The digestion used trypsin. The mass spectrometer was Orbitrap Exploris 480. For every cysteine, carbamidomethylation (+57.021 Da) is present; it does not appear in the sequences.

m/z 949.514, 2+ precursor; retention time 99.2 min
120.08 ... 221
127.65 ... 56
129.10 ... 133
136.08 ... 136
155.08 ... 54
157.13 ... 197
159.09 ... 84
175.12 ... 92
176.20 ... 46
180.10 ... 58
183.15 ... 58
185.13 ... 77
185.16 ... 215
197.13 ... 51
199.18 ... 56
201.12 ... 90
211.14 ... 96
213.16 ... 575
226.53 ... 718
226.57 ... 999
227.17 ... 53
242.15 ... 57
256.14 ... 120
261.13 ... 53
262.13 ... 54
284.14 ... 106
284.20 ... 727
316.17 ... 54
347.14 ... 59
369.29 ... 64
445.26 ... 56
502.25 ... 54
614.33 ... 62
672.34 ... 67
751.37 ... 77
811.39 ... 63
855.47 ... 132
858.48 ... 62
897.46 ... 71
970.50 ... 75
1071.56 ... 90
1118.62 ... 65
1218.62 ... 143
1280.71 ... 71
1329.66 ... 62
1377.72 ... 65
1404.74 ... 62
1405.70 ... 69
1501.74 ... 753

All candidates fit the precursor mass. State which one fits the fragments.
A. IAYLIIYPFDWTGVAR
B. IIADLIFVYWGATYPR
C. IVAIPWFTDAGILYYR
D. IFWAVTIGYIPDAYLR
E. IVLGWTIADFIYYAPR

Result: C, IVAIPWFTDAGILYYR.

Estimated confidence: confident, 99%
Identified fragments:
| m/z | ion |
|---|---|
| 120.08 | Imm-F |
| 136.08 | Imm-Y |
| 157.13 | internal-AI-CO |
| 159.09 | Imm-W |
| 175.12 | y1+ |
| 183.15 | internal-IP-CO |
| 185.13 | internal-AI |
| 185.16 | a2+ |
| 199.18 | internal-IL-CO |
| 211.14 | internal-IP |
| 213.16 | b2+ |
| 227.17 | internal-IL |
| 242.15 | internal-AGI |
| 256.14 | internal-PW-CO |
| 284.14 | internal-PW |
| 284.20 | b3+ |
| 614.33 | y4+ |
| 751.37 | y12++ |
| 855.47 | y7+ |
| 970.50 | y8+ |
| 1071.56 | y9+ |
| 1218.62 | y10+ |
| 1501.74 | y12+ |